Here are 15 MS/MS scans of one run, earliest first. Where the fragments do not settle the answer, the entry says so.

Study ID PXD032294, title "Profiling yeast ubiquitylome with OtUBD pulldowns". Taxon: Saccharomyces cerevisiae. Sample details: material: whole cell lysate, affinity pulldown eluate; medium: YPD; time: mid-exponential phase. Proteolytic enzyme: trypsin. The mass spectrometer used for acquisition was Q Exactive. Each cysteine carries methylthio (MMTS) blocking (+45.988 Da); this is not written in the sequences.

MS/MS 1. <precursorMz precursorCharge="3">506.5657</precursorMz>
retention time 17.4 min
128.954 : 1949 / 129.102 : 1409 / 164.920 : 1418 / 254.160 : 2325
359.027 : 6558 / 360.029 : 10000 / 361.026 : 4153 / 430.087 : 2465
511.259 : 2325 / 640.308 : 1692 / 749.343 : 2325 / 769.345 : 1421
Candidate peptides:
1. RPQEEESDNNATK (high)
Formula: C59H96N20O27; Intensity explained: 30%; Protein: NAD-dependent protein deacetylase HST1 (HST1, P53685); Neutral mass: 1516.675 Da
Matched peaks:
y1-H2O	129.102
b2	254.160
b4	511.259
b5	640.308
y7	749.343
b6	769.345

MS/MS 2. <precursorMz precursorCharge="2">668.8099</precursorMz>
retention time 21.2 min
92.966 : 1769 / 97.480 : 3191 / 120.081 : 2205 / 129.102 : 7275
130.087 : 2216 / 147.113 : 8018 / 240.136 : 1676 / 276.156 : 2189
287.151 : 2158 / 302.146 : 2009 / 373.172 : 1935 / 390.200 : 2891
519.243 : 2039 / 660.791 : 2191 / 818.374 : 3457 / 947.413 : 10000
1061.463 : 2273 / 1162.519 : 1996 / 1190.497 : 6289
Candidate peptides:
1. FRQEQEENEK (high)
Formula: C55H85N17O22; Intensity explained: 84%; Protein: Midasin (MDN1, Q12019); Neutral mass: 1335.605 Da
Matched peaks:
F immonium	120.081
y1-H2O	129.102
y1-NH3	130.087
y1	147.113
y2	276.156
b2-NH3	287.151
y3-NH3	373.172
y3	390.200
y4	519.243
b6	818.374
b7	947.413
b8	1061.463
a9	1162.519
b9	1190.497

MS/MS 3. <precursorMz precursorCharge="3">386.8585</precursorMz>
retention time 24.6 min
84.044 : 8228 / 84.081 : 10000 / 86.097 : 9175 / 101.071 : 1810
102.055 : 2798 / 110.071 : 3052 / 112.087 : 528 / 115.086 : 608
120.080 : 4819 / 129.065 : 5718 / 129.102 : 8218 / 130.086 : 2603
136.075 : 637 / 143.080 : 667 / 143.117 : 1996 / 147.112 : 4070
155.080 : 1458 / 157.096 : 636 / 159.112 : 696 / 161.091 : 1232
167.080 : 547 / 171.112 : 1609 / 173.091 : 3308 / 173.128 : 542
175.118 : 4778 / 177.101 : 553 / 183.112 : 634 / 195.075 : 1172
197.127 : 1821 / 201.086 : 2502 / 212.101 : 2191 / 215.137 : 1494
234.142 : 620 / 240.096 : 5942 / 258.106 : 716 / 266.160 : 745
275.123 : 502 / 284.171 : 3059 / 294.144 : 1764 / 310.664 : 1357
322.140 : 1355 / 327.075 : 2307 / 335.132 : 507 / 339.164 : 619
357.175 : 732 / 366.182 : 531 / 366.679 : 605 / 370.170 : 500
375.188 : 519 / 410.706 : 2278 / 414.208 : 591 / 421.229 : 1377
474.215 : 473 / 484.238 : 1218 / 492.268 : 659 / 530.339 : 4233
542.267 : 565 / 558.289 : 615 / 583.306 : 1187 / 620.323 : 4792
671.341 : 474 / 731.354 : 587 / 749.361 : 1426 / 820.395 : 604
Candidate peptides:
1. [Gln->pyro-Glu]-QQVAEGAAHHK (very high)
Formula: C49H75N17O16; Intensity explained: 53%; Protein: Myo-inositol transporter 2 (ITR2, P30606); Neutral mass: 1157.554 Da
Matched peaks:
a1	84.044
K-NH3 immonium	84.081
Q immonium	101.071
E immonium	102.055
H immonium	110.071
y1-H2O	129.102
y1-NH3	130.086
y1	147.112
a2	212.101
b2	240.096
int. AEG	258.106
y2-H2O	266.160
y2	284.171
y6^2	310.664
b3-NH3	322.140
b3	339.164
int. VAEG	357.175
y7-H2O^2	366.182
y7-NH3^2	366.679
y7^2	375.188
y8^2	410.706
y3	421.229
y4	492.268
y6	620.323
y7-H2O	731.354
y7	749.361
y8	820.395

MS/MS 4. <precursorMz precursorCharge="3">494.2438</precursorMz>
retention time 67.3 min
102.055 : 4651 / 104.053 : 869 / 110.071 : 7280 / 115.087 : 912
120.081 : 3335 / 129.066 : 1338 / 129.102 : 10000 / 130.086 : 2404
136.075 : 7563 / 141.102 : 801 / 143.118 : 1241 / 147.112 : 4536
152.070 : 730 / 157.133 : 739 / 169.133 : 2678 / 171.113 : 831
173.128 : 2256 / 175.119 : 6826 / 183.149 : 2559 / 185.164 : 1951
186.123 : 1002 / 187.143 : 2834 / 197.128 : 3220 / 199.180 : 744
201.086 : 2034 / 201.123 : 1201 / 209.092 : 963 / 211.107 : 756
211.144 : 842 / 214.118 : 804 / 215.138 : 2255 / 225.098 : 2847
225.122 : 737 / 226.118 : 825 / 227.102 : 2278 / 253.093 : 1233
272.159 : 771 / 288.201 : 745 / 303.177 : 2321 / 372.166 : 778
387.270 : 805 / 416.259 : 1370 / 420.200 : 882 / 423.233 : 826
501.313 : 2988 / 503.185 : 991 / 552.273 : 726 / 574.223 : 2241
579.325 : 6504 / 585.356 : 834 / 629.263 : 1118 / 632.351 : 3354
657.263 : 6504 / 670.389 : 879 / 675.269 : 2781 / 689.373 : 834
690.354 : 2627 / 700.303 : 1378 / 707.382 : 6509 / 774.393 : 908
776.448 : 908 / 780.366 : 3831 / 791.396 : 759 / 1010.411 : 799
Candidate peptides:
1. HDSYATVQYLQR (very high)
Formula: C65H97N19O21; Intensity explained: 41%; Protein: Copper-transporting ATPase (CCC2, P38995); Neutral mass: 1479.710 Da
Matched peaks:
H immonium	110.071
Y immonium	136.075
y1	175.119
a2	225.098
b2	253.093
int. ATV	272.159
y2	303.177
y3	416.259
b4	503.185
b5	574.223
y4	579.325
b6-H2O	657.263
b6	675.269
y5-NH3	690.354
y5	707.382

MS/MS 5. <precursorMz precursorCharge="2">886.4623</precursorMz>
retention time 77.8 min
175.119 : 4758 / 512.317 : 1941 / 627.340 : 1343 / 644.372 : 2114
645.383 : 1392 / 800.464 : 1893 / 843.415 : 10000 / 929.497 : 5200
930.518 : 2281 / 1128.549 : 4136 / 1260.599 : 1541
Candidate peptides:
1. IRLESEDEGVPSTAIR (high)
Formula: C74H126N22O28; Intensity explained: 90%; Protein: Cyclin-dependent kinase 1 (CDC28, P00546); Neutral mass: 1770.910 Da
Matched peaks:
y1	175.119
b4	512.317
y6-NH3	627.340
y6	644.372
y8	800.464
b7	843.415
y9	929.497
b10	1128.549
y12	1260.599

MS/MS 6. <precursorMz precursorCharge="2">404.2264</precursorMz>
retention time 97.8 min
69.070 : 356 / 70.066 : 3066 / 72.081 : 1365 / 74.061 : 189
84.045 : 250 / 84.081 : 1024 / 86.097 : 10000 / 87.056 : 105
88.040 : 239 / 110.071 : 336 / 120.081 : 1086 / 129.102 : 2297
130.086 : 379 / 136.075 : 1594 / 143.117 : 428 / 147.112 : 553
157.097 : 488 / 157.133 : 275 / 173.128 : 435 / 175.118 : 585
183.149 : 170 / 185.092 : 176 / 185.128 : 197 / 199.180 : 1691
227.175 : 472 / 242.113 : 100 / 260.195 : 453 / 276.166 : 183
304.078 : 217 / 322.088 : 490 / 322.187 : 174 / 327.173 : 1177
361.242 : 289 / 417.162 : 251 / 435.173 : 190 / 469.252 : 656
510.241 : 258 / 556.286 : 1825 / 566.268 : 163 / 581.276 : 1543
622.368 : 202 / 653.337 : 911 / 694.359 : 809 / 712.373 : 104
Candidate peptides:
1. ILACTLK (very high)
Formula: C35H66N8O9S2; Intensity explained: 56%; Protein: Chromatin-remodeling ATPase INO80 (INO80, P53115); Neutral mass: 806.438 Da
Matched peaks:
T immonium	74.061
K-NH3 immonium	84.081
L/I immonium	86.097
y1-H2O	129.102
y1-NH3	130.086
y1	147.112
int. LA-CO	157.133
int. LA	185.128
a2	199.180
b2	227.175
y2	260.195
int. ACT-H2O	304.078
int. ACT	322.088
y3	361.242
int. LACT	435.173
y4	510.241
y5	581.276
y6	694.359

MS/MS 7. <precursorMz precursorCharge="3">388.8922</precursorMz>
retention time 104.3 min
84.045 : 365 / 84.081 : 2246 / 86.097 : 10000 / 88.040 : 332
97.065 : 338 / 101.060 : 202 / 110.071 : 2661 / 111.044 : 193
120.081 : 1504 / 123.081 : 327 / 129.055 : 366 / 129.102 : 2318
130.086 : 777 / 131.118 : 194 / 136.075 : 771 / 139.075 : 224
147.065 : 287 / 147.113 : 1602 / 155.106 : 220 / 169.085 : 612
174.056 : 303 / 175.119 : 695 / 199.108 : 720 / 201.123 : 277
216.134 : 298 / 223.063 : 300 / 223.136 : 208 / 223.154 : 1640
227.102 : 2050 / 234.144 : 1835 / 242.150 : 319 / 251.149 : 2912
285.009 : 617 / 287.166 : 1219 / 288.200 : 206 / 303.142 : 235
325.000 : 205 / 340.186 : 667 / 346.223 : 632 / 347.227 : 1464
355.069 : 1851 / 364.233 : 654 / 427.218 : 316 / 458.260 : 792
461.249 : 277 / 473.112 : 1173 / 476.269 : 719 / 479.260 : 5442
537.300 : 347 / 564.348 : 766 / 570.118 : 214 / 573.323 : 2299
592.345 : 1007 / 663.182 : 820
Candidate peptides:
1. HLLDLPEISK (very high)
Formula: C53H89N13O16; Intensity explained: 78%; Protein: Proteasome chaperone 1 (PBA1, Q05778); Neutral mass: 1163.655 Da
Matched peaks:
E-H2O immonium	84.045
K-NH3 immonium	84.081
L/I immonium	86.097
D immonium	88.040
H immonium	110.071
y1-H2O	129.102
y1-NH3	130.086
y1	147.113
int. PE-CO	199.108
int. IS	201.123
y2-H2O	216.134
a2	223.154
int. PE	227.102
y2	234.144
b2	251.149
y5^2	287.166
int. LPE	340.186
b3-H2O	346.223
y3	347.227
b3	364.233
int. PEIS	427.218
y4-H2O	458.260
b4-H2O	461.249
y4	476.269
b4	479.260
a5	564.348
y5	573.323
b5	592.345

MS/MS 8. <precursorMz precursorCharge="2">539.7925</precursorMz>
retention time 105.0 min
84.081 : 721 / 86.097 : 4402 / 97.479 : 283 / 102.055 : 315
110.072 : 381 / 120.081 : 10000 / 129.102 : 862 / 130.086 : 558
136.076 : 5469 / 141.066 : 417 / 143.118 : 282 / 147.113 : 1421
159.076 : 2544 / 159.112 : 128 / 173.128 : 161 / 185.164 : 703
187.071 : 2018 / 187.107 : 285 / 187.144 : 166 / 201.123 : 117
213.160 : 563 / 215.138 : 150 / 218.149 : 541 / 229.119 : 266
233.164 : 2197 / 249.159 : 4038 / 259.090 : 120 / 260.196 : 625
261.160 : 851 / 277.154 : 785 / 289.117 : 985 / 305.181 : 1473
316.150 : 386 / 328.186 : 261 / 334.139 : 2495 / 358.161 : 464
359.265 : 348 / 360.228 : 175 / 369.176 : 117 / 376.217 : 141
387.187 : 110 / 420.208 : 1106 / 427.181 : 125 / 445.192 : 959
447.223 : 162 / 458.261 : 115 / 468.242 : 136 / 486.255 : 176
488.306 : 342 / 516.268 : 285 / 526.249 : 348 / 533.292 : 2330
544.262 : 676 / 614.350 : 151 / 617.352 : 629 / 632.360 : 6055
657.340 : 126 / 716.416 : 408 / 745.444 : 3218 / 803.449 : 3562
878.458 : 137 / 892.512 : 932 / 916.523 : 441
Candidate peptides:
1. DAFIVLDSAK (very high)
Formula: C49H79N11O16; Intensity explained: 66%; Protein: Putative aldehyde dehydrogenase-like protein YHR039C (MSC7, P38694); Neutral mass: 1077.570 Da
Matched peaks:
K-NH3 immonium	84.081
L/I immonium	86.097
F immonium	120.081
y1-H2O	129.102
y1-NH3	130.086
y1	147.113
a2	159.076
int. IV-CO	185.164
b2	187.071
y2-NH3	201.123
int. IV	213.160
y2	218.149
int. LD	229.119
int. FI-CO	233.164
int. FI	261.160
y3	305.181
int. LDS	316.150
int. VLD	328.186
b3	334.139
int. FIV	360.228
int. LDSA	387.187
y4	420.208
b4	447.223
y5-NH3	516.268
y5	533.292
y6-H2O	614.350
y6	632.360
y7	745.444
y8	892.512

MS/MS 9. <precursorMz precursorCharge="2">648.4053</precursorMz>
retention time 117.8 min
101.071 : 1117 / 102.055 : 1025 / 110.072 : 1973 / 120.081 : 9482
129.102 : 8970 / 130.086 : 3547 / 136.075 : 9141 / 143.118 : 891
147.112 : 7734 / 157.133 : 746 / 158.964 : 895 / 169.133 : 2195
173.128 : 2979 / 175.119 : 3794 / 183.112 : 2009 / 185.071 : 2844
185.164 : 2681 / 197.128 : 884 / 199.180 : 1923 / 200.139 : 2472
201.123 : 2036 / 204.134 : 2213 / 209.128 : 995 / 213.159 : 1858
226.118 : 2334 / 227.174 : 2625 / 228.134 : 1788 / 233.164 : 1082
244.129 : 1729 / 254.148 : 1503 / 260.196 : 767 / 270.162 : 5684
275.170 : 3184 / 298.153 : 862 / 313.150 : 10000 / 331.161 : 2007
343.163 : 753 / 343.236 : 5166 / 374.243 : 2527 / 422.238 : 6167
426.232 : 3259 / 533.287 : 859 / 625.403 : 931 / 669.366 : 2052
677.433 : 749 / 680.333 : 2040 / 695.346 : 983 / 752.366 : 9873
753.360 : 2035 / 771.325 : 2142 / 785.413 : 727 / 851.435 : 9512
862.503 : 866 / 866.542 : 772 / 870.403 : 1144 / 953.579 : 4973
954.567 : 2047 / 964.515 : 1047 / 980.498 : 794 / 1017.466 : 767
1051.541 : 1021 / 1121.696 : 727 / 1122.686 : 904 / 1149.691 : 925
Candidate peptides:
1. RLELLQLSPVK (high)
Formula: C59H106N16O16; Intensity explained: 21%; Protein: Structural maintenance of chromosomes protein 4 (SMC4, Q12267); Neutral mass: 1294.796 Da
Matched peaks:
Q immonium	101.071
E immonium	102.055
y1-H2O	129.102
y1-NH3	130.086
y1	147.112
y3	343.236
b5	625.403
b7	866.542
b8	953.579
y10-H2O	1121.696
y10-NH3	1122.686
b10	1149.691

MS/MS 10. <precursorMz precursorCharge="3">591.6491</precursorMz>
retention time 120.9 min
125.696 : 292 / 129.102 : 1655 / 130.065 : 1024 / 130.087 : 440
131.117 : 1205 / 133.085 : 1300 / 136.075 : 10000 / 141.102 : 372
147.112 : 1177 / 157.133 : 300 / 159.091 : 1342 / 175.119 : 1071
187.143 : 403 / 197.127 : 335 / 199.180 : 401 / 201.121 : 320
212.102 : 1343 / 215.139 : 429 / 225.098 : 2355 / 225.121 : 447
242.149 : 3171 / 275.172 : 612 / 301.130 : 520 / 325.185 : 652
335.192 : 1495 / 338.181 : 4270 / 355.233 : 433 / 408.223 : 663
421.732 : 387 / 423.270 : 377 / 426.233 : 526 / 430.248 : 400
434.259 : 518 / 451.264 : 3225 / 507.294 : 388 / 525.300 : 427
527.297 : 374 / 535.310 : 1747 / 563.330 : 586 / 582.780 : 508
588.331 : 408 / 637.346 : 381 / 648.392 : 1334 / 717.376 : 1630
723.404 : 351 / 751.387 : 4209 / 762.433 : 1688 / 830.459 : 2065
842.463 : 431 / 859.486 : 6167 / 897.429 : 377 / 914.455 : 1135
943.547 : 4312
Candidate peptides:
1. SHLLWNYPNLTVSTK (very high)
Formula: C82H125N21O23; Intensity explained: 70%; Protein: Translation initiation factor eIF2B subunit gamma (GCD1, P09032); Neutral mass: 1771.925 Da
Matched peaks:
y1-H2O	129.102
y1-NH3	130.087
Y immonium	136.075
y1	147.112
W immonium	159.091
int. LT-CO	187.143
int. LT-H2O	197.127
int. TV	201.121
int. PN	212.102
int. LT	215.139
b2	225.098
int. WN	301.130
int. PNL	325.185
y3	335.192
b3	338.181
y8-NH3^2	421.732
a4	423.270
int. PNLT	426.233
y8^2	430.248
y4	434.259
b4	451.264
int. PNLTV	525.300
int. LLWN	527.297
y5	535.310
b5	637.346
y6	648.392
b6	751.387
y7	762.433
y8-NH3	842.463
y8	859.486
b7-NH3	897.429
b7	914.455

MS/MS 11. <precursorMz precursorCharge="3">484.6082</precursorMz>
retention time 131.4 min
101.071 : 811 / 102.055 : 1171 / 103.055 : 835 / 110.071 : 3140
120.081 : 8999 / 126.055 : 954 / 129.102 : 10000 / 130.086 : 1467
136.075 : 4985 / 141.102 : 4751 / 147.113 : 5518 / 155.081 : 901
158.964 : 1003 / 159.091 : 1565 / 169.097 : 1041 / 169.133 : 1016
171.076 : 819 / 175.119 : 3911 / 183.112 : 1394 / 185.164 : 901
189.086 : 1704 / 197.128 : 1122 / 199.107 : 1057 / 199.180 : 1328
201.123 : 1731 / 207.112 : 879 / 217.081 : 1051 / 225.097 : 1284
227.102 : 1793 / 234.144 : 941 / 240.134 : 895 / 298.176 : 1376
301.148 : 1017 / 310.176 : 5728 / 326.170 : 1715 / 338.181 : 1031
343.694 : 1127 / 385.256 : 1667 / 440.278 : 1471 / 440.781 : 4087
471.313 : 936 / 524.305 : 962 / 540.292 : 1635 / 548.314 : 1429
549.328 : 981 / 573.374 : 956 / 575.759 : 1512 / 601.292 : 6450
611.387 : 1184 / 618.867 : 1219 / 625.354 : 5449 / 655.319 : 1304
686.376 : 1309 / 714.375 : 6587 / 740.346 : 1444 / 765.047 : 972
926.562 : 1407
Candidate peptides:
1. SELRDIITTLYK (very high)
Formula: C65H110N16O21; Intensity explained: 43%; Protein: Nucleolar protein 9 (NOP9, P47077); Neutral mass: 1450.803 Da
Matched peaks:
E immonium	102.055
y1-H2O	129.102
y1-NH3	130.086
Y immonium	136.075
y1	147.113
a2	189.086
b2	217.081
b5^2	301.148
y2	310.176
y4	524.305
b5	601.292
y5	625.354
a6	686.376
b6	714.375

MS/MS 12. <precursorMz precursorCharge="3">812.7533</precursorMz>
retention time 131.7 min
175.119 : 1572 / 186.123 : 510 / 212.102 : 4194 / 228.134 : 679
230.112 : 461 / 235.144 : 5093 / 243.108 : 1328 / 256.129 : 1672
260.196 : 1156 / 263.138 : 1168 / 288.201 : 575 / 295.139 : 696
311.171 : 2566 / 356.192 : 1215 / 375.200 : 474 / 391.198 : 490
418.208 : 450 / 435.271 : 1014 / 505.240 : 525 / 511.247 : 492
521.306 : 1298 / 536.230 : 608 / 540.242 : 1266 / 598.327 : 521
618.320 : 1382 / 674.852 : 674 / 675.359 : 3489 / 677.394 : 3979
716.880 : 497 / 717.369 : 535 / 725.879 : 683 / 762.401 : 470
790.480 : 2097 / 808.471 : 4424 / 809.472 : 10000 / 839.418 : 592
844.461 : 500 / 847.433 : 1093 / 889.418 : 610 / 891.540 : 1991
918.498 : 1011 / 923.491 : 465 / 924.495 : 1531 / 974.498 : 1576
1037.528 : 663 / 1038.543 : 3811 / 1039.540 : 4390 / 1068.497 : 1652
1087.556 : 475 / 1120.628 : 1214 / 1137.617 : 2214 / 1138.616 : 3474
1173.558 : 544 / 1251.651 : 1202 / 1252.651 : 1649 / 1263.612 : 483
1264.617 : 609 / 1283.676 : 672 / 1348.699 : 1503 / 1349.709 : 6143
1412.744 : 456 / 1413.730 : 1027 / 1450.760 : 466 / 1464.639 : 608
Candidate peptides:
1. YVQNIYDKEYTQTLGVNFLK (very high)
Formula: C113H170N26O34; Intensity explained: 25%; Protein: Protein TEM1 (TEM1, P38987); Neutral mass: 2435.238 Da
Matched peaks:
a2	235.144
y2	260.196
b2	263.138
int. QNI	356.192
int. NFL	375.200
b3	391.198
int. GVNF	418.208
b4	505.240
y4	521.306
int. YDKE	536.230
b5	618.320
y6	677.394
y13-NH3^2	762.401
y7	790.480
y8	891.540
y18^2	1087.556
y10	1120.628
y11	1283.676
y12	1412.744

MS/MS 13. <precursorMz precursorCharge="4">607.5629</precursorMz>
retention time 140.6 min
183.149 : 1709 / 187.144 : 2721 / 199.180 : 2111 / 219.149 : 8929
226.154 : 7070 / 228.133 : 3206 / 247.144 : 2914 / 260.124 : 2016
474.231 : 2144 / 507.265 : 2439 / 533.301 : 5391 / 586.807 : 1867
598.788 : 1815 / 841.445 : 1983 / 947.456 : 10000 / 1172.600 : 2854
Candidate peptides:
1. VFINVCHSPLVPKPEVDFNAR (low)
Neutral mass: 2426.222 Da
Matched peaks:
a2	219.149
int. PK	226.154
int. IN	228.133
b2	247.144
y8^2	474.231
y4	507.265
y10^2	586.807
y8	947.456
y10	1172.600

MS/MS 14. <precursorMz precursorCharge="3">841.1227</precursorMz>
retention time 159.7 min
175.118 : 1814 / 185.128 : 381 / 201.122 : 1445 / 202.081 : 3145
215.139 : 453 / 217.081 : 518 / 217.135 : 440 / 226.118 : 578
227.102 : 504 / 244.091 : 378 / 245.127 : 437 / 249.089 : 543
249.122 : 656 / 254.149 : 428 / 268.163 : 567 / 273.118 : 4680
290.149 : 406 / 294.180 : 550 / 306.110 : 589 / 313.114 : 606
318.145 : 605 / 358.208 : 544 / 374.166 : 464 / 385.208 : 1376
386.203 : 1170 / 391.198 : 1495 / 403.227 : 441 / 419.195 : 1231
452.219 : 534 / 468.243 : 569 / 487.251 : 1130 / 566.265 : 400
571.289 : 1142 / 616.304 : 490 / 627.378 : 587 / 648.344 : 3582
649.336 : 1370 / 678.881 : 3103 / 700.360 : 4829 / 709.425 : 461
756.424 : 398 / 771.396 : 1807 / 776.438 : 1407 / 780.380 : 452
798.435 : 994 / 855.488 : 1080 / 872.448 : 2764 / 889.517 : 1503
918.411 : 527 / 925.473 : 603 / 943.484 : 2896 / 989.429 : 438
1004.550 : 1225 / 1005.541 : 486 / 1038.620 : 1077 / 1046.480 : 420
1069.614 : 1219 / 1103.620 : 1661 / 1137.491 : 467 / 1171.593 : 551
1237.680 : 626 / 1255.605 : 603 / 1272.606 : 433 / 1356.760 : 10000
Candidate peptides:
1. SNALTFLTM[Oxidation]GIPGVVDIKPVYNR (very high)
Formula: C114H185N29O33S; Intensity explained: 54%; Protein: Nucleoporin NUP170 (NUP170, P38181); Neutral mass: 2520.346 Da
Matched peaks:
y1	175.118
int. AL	185.128
b2	202.081
int. LT	215.139
a3	245.127
int. TM[Oxidation]	249.089
int. TF	249.122
int. PGV	254.149
int. GIP	268.163
b3	273.118
int. TM[Oxidation]G	306.110
int. M[Oxidation]GI	318.145
a4	358.208
b4	386.203
int. LTM[Oxidation]G	419.195
y3	452.219
int. PGVVD	468.243
b5	487.251
b6-H2O	616.304
y5	648.344
y12^2	678.881
y6	776.438
y7	889.517
y8	1004.550
y9	1103.620
y12	1356.760

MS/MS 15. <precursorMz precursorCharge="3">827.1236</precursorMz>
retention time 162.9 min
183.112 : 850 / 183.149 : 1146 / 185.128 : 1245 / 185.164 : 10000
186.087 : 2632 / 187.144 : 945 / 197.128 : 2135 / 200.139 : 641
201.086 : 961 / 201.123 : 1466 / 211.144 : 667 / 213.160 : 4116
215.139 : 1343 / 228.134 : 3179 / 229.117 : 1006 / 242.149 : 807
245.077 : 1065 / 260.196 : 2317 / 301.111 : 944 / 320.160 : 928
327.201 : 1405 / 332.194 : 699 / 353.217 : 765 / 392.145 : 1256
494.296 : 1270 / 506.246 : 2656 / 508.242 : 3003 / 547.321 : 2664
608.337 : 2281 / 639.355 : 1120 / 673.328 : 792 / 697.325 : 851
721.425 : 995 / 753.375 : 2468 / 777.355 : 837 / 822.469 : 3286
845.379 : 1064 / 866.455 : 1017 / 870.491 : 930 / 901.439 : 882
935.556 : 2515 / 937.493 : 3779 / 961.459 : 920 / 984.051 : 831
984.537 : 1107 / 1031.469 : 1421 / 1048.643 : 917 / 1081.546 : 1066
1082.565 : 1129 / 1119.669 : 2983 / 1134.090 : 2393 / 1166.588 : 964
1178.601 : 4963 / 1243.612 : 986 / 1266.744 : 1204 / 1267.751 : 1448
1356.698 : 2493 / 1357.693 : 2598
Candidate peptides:
1. VLNADLDGETGKFAILTLNSFLK (very high)
Formula: C113H183N27O35; Intensity explained: 40%; Protein: eIF-2-alpha kinase activator GCN1 (GCN1, P33892); Neutral mass: 2478.349 Da
Matched peaks:
a2	185.164
b2	213.160
y2	260.196
int. NAD	301.111
b3	327.201
int. FAI	332.194
y4	494.296
y5	608.337
y6	721.425
y7	822.469
y8	935.556
y18^2	984.051
b19-H2O^2	984.537
y9	1048.643
y10	1119.669
y21^2	1134.090
y11	1266.744
y11 iso1	1267.751